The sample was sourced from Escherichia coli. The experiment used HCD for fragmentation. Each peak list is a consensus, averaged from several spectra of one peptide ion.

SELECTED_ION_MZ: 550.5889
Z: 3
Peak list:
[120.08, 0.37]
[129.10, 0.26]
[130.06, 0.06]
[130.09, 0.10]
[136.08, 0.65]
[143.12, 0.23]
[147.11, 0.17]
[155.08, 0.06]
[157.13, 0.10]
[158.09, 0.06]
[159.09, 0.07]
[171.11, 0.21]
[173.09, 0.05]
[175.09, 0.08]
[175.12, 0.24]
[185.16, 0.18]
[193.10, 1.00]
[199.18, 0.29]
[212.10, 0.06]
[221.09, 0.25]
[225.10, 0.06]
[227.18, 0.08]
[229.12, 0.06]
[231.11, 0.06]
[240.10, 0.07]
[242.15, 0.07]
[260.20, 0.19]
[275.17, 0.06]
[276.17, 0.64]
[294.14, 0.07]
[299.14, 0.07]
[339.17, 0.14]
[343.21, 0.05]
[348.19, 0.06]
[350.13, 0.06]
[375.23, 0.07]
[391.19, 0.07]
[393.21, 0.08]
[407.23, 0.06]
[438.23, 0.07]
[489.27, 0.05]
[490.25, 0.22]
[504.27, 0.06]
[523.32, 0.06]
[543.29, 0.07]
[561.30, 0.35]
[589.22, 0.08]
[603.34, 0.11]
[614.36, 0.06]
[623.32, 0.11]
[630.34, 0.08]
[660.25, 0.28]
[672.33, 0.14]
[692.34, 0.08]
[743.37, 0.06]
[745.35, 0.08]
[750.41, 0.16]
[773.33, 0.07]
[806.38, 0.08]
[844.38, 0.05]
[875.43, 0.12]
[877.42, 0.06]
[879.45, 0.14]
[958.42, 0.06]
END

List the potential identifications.
HSC[+57.0215]GFALANMGIDTR
Confidence: 99%
Could also be: none found

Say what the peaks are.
{"120.08": "immonium F", "158.09": "y1-NH3+", "175.12": "y1+", "225.10": "b2+", "276.17": "y2+", "391.19": "y3+", "504.27": "y4+", "543.29": "y5-H2O+", "561.30": "y5+", "589.22": "b5+", "660.25": "b6+", "692.34": "y6+", "745.35": "a7+", "773.33": "b7+", "806.38": "y7+", "844.38": "b8+", "877.42": "y8+", "958.42": "b9+"}

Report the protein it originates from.
Type 1 fimbriae regulatory protein FimB (fimB, P0ADH5), residues 145 to 159.

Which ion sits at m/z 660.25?
Ion: b6+. m/z: 660.25. Corresponds to the first 6 residues (HSCGFA), charge 1+.

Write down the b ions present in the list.
b2, b5, b6, b7, b8 and b9.